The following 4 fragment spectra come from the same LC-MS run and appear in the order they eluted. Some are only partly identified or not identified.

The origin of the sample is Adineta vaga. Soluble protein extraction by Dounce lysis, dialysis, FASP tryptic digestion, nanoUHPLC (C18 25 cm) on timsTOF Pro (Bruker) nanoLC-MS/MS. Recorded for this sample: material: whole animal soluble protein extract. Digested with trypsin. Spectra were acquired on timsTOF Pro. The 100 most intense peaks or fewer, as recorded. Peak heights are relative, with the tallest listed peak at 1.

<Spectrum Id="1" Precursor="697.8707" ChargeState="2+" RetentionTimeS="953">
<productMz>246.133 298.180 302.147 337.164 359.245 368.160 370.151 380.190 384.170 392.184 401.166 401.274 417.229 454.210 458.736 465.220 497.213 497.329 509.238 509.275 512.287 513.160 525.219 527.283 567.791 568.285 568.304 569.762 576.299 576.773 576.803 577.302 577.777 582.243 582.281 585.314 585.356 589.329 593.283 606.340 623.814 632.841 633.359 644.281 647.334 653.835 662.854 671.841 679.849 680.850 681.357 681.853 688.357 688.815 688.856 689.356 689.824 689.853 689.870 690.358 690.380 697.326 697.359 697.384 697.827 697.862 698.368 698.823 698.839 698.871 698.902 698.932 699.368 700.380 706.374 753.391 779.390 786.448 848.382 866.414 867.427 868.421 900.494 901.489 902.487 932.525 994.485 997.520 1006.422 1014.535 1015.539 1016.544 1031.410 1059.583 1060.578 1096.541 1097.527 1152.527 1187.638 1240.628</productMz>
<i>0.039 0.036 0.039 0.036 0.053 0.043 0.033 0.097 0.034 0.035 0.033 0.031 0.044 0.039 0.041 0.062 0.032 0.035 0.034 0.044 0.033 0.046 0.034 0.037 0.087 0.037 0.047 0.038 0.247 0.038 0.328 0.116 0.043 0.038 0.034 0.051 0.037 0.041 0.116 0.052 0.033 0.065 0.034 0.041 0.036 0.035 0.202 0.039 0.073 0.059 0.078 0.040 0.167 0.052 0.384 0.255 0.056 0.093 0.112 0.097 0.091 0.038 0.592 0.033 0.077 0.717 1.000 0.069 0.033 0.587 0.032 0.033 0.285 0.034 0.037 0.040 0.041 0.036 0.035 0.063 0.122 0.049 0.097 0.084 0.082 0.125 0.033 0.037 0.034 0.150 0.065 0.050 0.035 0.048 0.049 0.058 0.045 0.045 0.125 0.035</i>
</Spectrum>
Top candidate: unidentified

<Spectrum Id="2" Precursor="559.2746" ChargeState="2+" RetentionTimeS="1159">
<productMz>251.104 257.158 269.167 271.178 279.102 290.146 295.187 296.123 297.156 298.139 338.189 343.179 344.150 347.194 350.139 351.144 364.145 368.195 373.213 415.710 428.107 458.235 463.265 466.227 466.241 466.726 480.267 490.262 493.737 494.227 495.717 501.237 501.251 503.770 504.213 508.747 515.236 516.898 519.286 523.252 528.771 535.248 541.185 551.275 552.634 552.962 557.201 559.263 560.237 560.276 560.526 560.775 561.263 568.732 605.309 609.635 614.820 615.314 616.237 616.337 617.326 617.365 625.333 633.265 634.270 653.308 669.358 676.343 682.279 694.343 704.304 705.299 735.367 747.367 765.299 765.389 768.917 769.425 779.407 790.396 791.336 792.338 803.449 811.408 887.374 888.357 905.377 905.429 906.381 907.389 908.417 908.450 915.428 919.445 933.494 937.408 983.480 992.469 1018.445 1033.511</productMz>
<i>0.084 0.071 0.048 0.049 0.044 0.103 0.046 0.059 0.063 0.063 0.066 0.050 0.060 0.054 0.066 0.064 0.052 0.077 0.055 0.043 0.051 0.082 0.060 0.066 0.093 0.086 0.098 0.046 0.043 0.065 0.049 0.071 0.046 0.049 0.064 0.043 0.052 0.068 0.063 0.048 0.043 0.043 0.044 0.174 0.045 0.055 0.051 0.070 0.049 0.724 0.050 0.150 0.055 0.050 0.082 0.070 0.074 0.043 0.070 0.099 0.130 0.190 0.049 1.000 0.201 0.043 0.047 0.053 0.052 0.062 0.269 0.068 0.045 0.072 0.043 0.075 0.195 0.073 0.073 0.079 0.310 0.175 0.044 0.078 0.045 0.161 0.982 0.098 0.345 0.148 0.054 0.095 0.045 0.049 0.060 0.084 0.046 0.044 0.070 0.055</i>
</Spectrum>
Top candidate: VINSAPMDDR [90%]
Interpreted peaks: 290.15 y2, 633.27 y5, 704.30 y6, 791.34 y7, 905.38 y8, 616.24 y5-17, 887.37 y8-18, 888.36 y8-17, 634.27 y5 13C, 792.34 y7 13C, 906.38 y8 13C, 907.39 y8 13C2

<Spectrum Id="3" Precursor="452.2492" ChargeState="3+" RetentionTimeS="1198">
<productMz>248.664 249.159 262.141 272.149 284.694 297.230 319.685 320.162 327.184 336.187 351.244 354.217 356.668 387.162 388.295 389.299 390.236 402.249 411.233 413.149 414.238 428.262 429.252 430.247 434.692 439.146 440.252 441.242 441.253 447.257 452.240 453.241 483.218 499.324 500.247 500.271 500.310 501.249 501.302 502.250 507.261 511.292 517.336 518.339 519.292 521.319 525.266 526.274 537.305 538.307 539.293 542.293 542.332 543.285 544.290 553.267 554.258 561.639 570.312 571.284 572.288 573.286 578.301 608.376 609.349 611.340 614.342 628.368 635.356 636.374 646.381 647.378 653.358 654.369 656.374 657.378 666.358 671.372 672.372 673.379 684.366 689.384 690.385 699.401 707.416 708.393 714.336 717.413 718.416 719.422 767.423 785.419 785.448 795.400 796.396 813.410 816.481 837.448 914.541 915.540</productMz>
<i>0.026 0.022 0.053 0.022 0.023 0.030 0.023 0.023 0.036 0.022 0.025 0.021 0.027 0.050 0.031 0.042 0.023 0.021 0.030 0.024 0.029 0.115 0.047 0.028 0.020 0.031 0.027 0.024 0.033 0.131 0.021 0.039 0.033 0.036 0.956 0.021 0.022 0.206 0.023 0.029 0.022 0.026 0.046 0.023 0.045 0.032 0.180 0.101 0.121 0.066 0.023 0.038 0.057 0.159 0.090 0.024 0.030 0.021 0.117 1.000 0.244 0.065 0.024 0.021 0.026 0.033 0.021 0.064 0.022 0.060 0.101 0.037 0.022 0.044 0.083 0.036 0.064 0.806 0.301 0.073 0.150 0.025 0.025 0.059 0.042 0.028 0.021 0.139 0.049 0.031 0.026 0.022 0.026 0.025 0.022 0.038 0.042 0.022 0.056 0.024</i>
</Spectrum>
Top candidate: unidentified

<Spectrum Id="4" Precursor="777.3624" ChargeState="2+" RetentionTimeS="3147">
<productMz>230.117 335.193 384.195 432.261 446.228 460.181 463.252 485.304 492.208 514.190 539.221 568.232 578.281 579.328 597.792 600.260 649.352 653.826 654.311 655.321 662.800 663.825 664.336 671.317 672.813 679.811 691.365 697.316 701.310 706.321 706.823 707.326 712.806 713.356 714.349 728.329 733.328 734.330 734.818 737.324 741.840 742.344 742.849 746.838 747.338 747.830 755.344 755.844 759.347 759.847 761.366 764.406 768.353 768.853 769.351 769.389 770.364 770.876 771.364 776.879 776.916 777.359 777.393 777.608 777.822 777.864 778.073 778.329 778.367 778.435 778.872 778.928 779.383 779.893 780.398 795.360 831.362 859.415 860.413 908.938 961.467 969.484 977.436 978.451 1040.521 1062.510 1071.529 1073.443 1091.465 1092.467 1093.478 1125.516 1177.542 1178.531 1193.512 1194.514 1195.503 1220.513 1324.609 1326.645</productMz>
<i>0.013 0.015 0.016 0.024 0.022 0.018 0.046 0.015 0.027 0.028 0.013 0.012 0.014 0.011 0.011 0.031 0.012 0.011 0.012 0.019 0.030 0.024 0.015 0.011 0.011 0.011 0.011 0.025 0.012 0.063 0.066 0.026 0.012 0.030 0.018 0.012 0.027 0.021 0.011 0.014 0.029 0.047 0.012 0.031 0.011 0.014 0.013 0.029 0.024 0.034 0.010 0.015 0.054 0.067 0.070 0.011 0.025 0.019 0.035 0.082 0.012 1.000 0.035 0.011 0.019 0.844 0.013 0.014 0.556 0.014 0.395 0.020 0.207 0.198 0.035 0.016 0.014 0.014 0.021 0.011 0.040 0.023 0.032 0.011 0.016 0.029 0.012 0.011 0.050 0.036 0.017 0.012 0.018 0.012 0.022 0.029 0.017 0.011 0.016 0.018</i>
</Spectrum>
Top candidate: unassigned